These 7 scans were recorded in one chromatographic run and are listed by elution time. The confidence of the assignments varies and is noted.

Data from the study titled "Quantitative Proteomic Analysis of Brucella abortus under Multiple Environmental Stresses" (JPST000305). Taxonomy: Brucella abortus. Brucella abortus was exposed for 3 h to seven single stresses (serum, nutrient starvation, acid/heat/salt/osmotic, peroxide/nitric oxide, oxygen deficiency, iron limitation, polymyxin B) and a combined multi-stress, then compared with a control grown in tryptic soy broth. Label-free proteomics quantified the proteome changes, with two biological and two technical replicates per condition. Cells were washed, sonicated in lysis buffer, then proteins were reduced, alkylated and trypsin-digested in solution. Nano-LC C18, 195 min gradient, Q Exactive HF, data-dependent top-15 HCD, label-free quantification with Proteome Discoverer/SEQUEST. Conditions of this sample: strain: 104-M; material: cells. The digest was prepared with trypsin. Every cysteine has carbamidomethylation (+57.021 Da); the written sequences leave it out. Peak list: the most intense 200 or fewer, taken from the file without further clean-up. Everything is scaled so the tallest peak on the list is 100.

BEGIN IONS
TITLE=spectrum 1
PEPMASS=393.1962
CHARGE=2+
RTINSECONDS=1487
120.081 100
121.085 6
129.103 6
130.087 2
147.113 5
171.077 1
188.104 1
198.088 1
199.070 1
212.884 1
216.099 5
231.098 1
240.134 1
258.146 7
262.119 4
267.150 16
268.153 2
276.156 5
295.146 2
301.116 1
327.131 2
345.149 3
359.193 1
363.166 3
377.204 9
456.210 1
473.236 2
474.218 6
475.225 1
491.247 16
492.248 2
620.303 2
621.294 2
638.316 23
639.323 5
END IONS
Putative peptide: no peptide assigned

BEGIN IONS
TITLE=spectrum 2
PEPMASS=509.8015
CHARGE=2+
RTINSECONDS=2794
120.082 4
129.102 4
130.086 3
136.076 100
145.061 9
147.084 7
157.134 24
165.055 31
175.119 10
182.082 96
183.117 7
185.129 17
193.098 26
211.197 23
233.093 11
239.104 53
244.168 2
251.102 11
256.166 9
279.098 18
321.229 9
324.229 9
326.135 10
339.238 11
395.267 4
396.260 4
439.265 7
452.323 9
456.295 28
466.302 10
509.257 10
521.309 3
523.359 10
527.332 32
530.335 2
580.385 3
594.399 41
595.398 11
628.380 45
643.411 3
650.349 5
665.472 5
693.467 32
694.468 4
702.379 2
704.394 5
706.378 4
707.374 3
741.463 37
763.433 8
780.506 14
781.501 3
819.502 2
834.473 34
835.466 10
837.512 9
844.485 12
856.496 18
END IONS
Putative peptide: no reliable match

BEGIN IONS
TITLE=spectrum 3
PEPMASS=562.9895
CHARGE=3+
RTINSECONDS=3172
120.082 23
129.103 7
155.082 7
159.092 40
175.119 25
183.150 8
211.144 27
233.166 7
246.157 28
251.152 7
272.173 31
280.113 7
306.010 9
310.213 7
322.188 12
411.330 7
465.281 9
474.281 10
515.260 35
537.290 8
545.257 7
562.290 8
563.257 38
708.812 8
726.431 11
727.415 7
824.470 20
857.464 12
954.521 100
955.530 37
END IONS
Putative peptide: no confident match

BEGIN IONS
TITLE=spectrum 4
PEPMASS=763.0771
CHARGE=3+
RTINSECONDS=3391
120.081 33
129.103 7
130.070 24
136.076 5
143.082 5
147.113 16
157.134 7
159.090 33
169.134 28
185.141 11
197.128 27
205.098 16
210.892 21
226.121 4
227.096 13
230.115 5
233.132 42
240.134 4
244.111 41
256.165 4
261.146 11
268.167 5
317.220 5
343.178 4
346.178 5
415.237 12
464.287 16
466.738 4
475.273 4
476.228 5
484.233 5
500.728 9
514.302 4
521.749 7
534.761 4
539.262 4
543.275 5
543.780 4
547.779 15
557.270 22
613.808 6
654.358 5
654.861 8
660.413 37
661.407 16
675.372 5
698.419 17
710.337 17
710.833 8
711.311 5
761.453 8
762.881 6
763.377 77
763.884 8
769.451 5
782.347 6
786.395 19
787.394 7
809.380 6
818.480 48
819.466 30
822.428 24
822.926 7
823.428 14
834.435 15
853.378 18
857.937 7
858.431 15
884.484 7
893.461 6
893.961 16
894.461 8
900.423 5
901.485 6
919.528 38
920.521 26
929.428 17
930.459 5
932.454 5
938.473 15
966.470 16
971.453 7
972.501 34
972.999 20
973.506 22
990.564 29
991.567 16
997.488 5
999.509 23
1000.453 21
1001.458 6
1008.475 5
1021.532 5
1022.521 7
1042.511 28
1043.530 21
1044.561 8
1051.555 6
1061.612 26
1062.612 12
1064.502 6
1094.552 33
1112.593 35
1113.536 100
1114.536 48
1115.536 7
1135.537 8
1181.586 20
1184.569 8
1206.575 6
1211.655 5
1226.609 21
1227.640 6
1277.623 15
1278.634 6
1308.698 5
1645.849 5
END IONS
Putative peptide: unknown

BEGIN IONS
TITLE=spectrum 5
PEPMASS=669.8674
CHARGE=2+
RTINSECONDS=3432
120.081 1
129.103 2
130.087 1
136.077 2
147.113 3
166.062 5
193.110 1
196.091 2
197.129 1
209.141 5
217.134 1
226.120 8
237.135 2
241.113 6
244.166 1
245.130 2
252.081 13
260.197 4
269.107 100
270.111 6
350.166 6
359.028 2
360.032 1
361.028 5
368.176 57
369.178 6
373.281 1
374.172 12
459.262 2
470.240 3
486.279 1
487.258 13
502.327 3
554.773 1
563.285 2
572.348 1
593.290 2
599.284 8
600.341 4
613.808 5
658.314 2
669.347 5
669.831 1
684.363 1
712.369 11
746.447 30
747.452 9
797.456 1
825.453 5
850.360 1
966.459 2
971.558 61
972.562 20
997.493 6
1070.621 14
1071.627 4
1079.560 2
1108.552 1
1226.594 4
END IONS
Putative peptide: no confident match

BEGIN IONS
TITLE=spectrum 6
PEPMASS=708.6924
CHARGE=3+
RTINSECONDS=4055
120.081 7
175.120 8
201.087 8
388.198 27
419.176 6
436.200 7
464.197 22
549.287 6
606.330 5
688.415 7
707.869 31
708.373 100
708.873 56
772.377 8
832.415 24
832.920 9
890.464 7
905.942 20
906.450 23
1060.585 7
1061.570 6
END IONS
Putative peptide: unassigned

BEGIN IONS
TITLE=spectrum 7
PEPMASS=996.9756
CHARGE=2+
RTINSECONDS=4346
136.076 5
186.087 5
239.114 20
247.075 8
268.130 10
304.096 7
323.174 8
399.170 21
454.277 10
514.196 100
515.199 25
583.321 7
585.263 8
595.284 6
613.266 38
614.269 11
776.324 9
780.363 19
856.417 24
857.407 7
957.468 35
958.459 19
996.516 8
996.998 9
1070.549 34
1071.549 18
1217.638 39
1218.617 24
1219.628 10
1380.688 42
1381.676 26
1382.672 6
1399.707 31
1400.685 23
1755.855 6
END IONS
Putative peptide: unassigned